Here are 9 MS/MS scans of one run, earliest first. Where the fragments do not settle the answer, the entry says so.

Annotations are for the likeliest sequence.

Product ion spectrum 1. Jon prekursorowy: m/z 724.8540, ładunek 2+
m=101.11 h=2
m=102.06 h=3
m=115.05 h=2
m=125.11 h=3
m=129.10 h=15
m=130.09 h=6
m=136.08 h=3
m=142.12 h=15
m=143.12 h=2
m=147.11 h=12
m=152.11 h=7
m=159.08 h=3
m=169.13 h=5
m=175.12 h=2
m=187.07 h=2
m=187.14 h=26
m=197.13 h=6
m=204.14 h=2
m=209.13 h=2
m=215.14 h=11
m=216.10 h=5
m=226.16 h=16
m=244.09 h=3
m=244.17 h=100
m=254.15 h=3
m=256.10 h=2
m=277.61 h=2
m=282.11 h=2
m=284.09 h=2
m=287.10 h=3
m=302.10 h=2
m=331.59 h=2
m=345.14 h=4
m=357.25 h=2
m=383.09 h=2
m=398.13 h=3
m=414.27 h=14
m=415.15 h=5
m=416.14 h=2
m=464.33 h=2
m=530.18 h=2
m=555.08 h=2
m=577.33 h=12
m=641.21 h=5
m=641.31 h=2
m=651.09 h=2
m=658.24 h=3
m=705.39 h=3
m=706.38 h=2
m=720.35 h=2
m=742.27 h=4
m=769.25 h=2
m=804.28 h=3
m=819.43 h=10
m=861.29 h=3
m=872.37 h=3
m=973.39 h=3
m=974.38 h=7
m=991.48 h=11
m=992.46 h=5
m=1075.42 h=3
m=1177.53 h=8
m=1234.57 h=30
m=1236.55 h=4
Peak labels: 244.17 [y2], 1234.57 [y11], 187.14 [a2], 226.16 [y2-18], 129.10 [y1-18], 414.27 [y4], 577.33 [y5], 147.11 [y1], 215.14 [b2], 991.48 [y8], 819.43 [y7], 1177.53 [y10], 197.13 [b2-18], 130.09 [y1-17], 415.15 [internal-D[Carbamidomethyl]NQ], 216.10 [internal-TGG], 345.14 [internal-TGGE], 705.39 [y6], 102.06 [E immonium], 244.09 [internal-GGE], 254.15 [b3-18], 159.08 [internal-TG], 136.08 [Y immonium], 287.10 [internal-D[Carbamidomethyl]N], 872.37 [b8], 1075.42 [b10-17], 398.13 [internal-ED[Carbamidomethyl]N-18], 416.14 [internal-ED[Carbamidomethyl]N], 187.07 [internal-GE], 357.25 [y3], 115.05 [internal-GG], 101.11 [K immonium]
Suggested sequence: LTGGED[Carbamidomethyl]NQYGIPK, probability 75%

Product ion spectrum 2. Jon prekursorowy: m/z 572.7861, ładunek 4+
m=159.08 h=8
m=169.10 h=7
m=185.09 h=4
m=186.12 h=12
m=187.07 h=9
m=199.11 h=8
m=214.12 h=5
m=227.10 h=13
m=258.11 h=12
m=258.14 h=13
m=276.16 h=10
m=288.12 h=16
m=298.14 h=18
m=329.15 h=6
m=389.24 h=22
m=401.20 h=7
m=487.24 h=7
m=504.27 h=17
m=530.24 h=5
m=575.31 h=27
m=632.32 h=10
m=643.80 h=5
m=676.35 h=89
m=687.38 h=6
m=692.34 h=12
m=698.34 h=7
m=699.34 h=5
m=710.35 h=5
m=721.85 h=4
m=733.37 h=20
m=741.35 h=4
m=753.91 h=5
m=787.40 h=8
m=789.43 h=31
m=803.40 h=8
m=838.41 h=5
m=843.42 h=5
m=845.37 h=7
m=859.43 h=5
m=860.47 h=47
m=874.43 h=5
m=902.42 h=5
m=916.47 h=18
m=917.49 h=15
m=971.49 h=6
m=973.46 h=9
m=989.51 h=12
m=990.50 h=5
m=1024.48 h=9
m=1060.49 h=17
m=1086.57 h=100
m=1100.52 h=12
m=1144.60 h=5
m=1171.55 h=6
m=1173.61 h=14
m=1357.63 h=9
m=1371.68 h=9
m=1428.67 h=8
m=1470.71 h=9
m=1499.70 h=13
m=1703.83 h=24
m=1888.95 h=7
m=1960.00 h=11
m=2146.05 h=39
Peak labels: 1086.57 [y10], 676.35 [y6], 860.47 [y8], 2146.05 [y20], 789.43 [y7], 575.31 [y5], 1703.83 [y15], 389.24 [y3], 916.47 [y16(2+)], 298.14 [internal-PEA], 504.27 [y4], 288.12 [internal-TAD], 1173.61 [y11], 227.10 [internal-PE], 1499.70 [b15], 258.14 [y2-18], 692.34 [y19(3+)], 989.51 [y9], 186.12 [a3], 258.11 [internal-AAD], 1960.00 [y18], 276.16 [y2], 187.07 [internal-AD], 199.11 [internal-PE-28], 1428.67 [b14], 159.08 [internal-AD-28], 487.24 [y4-17], 401.20 [internal-ITAD], 1888.95 [y17], 329.15 [b4], 214.12 [b3], 843.42 [y15-18(2+)], 185.09 [internal-SP], 741.35 [b15-18(2+)]
Suggested sequence: AAADAGKTED[Carbamidomethyl]KSPEAITADLEK, probability 25% or AAADAGKTE[Carbamidomethyl]DKSPEAITADLEK, probability 20% or AAADAGKTEDK[Carbamidomethyl]SPEAITADLEK, probability 15% or AAADAGK[Carbamidomethyl]TEDKSPEAITADLEK, probability 5%

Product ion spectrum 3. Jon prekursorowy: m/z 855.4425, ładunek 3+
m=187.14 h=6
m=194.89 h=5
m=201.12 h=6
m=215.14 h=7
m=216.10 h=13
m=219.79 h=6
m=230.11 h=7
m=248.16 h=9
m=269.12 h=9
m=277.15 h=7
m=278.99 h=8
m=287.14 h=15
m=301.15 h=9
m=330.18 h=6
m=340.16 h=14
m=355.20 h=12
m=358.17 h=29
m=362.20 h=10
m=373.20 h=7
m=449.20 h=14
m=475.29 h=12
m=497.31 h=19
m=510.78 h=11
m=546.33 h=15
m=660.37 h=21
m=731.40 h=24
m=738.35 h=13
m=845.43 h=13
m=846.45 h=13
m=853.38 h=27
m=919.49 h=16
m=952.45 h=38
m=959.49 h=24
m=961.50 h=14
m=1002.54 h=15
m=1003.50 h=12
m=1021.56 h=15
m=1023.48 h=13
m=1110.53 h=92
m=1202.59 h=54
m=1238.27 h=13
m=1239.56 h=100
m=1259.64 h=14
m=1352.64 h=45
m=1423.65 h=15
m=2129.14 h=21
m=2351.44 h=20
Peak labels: 1202.59 [y11], 959.49 [y9], 660.37 [y6], 919.49 [b8], 287.14 [internal-TQG], 546.33 [y5], 449.20 [b3], 475.29 [y4], 1003.50 [b9-17], 510.78 [b9(2+)], 362.20 [y3], 248.16 [y2], 269.12 [internal-TQG-18], 277.15 [b2], 230.11 [internal-ATG]
Suggested sequence: YLD[Carbamidomethyl]KATGLTLTQGWNNANALNTK, probability 60% or [Carbamidomethyl]-YLDKATGLTLTQGWNNANALNTK, probability 5% or YLDK[Carbamidomethyl]ATGLTLTQGWNNANALNTK, probability 5%

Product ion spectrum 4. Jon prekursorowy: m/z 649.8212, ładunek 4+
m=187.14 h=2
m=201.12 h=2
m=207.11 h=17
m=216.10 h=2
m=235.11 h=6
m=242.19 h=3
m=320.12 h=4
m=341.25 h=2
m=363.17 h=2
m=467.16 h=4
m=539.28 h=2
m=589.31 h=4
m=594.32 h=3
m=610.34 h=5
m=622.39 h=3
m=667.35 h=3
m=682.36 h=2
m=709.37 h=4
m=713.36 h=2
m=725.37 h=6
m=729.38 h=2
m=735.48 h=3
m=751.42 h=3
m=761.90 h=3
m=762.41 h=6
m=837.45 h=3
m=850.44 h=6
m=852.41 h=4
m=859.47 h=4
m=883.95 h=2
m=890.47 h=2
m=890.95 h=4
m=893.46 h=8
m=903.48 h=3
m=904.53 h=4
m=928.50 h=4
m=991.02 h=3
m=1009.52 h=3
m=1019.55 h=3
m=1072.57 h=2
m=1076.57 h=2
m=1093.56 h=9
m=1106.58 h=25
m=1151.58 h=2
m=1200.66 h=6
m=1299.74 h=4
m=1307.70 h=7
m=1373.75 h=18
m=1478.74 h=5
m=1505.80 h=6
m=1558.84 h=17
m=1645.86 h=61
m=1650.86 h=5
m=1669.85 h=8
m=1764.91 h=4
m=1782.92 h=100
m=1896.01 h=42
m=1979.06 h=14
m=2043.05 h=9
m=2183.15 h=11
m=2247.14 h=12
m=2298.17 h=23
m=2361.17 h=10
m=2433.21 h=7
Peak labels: 1782.92 [y15], 1645.86 [y14], 1896.01 [y16], 2298.17 [y20-64], 1373.75 [y11], 207.11 [a2], 1558.84 [y13], 2247.14 [y19], 2183.15 [y19-64], 2043.05 [y17], 2433.21 [y21], 235.11 [b2], 320.12 [internal-DGF], 467.16 [internal-DGFM[Oxidation]], 1764.91 [y15-18], 904.53 [y7], 751.42 [y12(2+)], 1019.55 [y8]
Suggested sequence: YADGFM[Oxidation]IHSGQPTRDFID[Carbamidomethyl]IAIR, probability 60%

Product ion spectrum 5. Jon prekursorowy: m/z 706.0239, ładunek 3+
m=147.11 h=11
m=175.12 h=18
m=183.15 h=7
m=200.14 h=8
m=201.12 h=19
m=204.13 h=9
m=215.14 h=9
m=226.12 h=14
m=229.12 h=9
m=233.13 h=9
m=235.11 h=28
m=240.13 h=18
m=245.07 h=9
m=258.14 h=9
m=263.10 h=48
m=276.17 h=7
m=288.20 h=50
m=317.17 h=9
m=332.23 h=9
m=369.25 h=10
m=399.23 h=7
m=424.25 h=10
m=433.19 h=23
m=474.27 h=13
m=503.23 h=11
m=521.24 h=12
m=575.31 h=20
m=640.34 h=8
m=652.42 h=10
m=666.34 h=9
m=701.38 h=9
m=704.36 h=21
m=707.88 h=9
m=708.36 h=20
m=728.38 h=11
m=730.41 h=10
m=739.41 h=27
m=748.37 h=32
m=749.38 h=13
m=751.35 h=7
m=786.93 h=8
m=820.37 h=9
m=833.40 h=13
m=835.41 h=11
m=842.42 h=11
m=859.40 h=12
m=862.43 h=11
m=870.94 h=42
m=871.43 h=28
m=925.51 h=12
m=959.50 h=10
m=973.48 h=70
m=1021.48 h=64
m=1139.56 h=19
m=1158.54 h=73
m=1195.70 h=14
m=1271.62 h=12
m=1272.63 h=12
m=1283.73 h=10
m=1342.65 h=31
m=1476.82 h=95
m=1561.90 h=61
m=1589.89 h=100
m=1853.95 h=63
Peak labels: 1158.54 [y11], 1021.48 [y10], 1853.95 [y18], 263.10 [b2], 870.94 [y17(2+)], 1342.65 [y13], 235.11 [a2], 1271.62 [y12], 728.38 [y14(2+)], 147.11 [y1], 862.43 [y17-17(2+)], 835.41 [y8], 842.42 [y16(2+)], 204.13 [y2], 332.23 [y3], 399.23 [internal-LGS[Formyl]L]
Suggested sequence: FDLGS[Formyl]LLALHGEGSTEEKGK, probability 85%
Monoisotopic mass: 2115.0484 Da

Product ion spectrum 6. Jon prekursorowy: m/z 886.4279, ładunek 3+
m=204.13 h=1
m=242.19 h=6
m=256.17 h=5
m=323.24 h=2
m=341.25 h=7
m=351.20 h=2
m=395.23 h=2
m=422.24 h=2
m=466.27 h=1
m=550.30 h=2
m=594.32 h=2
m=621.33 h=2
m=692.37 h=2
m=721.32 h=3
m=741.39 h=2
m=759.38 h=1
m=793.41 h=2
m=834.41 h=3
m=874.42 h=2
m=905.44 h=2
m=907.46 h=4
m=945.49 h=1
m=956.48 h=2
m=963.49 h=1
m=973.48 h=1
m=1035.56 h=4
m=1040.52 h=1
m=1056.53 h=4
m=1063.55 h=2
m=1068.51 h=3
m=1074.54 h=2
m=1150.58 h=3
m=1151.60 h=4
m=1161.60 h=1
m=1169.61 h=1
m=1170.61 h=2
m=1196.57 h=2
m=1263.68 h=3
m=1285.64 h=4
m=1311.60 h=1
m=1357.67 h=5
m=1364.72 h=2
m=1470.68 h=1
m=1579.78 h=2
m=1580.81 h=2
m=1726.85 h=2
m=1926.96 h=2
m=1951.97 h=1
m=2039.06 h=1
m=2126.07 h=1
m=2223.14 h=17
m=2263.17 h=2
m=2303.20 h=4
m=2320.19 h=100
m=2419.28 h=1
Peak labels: 1056.53 [b10-18], 1068.51 [y9], 834.41 [y7], 721.32 [y6], 905.44 [y8], 1074.54 [b10], 1170.61 [b11-17], 874.42 [b8], 1196.57 [y11], 1311.60 [y12], 945.49 [a9], 973.48 [b9], 759.38 [b7], 1169.61 [b11-18]
Suggested sequence: GHSHIVQDVTISADGAYALSASWDR with an M+1 precursor, probability 90%
Monoisotopic mass: 2655.2677 Da

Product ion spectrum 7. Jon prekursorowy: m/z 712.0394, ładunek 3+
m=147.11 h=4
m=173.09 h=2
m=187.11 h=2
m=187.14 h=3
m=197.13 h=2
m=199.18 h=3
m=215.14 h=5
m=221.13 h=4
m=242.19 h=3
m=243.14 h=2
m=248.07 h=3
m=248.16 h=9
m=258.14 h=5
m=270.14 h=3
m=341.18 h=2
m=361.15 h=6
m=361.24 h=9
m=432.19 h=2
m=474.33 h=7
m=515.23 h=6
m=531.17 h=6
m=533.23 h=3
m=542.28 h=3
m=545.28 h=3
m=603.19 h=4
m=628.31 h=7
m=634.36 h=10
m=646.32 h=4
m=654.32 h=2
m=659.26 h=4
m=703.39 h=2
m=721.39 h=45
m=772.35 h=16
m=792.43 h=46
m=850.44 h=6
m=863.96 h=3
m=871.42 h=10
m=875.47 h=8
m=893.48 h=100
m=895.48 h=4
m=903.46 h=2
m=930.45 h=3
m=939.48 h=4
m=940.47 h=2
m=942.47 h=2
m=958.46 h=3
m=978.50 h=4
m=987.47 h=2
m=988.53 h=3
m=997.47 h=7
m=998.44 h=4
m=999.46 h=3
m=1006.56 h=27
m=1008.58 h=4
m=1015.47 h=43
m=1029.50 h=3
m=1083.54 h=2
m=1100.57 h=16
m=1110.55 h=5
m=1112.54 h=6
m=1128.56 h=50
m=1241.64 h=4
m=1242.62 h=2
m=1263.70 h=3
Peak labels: 893.48 [y8], 1128.56 [b10], 792.43 [y7], 721.39 [y6], 1015.47 [b9], 1006.56 [y9], 772.35 [b6], 634.36 [y5], 871.42 [b7], 248.16 [y2], 361.24 [y3], 875.47 [y8-18], 474.33 [y4], 361.15 [internal-SC[Carbamidomethyl]L], 531.17 [internal-DEND[Carbamidomethyl]], 1110.55 [b10-18], 215.14 [internal-IT], 258.14 [internal-SGL], 998.44 [b9-17], 1241.64 [b11], 147.11 [y1], 1263.70 [y12], 930.45 [a8], 242.19 [b2], 248.07 [internal-SC[Carbamidomethyl]], 187.14 [internal-IT-28], 958.46 [b8], 432.19 [internal-ASC[Carbamidomethyl]L], 197.13 [internal-IT-18], 173.09 [internal-TA], 187.11 [internal-VS], 703.39 [y6-18]
Suggested sequence: LKDEND[Carbamidomethyl]VSGLITASC[Carbamidomethyl]LLTK, probability 20% or LKD[Carbamidomethyl]ENDVSGLITASC[Carbamidomethyl]LLTK, probability 20% or LKDE[Carbamidomethyl]NDVSGLITASC[Carbamidomethyl]LLTK, probability 20% or [Carbamidomethyl]-LKDENDVSGLITASC[Carbamidomethyl]LLTK, probability 10%

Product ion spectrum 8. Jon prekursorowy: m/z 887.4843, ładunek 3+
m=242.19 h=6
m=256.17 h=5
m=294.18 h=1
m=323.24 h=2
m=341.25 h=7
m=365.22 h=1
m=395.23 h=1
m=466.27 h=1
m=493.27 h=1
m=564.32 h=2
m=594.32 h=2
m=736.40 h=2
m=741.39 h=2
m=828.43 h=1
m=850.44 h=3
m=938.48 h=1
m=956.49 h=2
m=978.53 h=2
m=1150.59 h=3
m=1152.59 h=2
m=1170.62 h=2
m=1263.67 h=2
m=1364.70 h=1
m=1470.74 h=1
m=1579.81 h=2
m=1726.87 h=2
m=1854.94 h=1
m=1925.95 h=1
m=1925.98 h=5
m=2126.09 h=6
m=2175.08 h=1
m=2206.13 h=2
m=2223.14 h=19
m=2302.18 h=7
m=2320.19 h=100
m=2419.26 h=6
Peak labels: 2320.19 [y21], 2223.14 [y20], 2302.18 [y21-18], 341.25 [b3], 2126.09 [y19], 2419.26 [y22], 242.19 [b2], 1925.98 [y17], 850.44 [y8], 1150.59 [y10], 1726.87 [y15], 323.24 [b3-18], 2206.13 [y20-17], 1579.81 [y14], 736.40 [y7], 1263.67 [y11], 594.32 [internal-PPSIAQ], 564.32 [y5], 1854.94 [y16], 395.23 [internal-PPSI], 294.18 [y2], 365.22 [y3], 493.27 [y4], 466.27 [internal-PPSIA]
Suggested sequence: LKVPPSIAQFSQTLD[Carbamidomethyl]KNTAAQAFK, probability 70% or LKVPPSIAQFSQTLDK[Carbamidomethyl]NTAAQAFK, probability 5%

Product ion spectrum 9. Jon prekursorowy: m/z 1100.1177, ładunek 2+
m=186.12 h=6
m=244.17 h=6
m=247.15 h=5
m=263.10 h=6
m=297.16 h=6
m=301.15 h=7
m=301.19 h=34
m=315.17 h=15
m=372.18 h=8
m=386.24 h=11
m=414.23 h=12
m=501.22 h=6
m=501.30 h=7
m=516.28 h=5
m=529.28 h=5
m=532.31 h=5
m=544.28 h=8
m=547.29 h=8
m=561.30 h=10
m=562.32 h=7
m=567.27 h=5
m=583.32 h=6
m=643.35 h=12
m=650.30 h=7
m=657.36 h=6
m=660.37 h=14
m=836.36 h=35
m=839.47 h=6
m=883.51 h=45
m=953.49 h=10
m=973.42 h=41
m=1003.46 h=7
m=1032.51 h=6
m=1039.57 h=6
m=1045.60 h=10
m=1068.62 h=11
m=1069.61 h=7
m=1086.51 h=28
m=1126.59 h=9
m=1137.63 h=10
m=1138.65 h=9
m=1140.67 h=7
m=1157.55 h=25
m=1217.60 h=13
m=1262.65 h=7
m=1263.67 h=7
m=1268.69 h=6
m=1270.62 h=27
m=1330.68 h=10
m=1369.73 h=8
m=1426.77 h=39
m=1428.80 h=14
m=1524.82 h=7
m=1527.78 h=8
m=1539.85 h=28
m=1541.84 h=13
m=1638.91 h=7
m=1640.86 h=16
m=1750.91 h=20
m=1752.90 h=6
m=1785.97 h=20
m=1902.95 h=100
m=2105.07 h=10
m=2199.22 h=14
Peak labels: nothing assigned
Suggested sequence: no reliable match

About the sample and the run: This sample is of Candida albicans origin. The study develops mass spectrometry and bioinformatics pipelines to detect low-level amino acid misincorporation across the Candida albicans proteome. It compares a wild-type strain with an engineered strain that misincorporates leucine at high levels at CUG codons. Each lysate was split into 8 gel fractions, and the fractions were reinjected using exclusion lists. Sample conditions: strain: T0; genotype: wild type; material: cells; medium: YPD; time: exponential phase (OD 1.0-1.5). Protease used: trypsin. Data were collected on Q Exactive.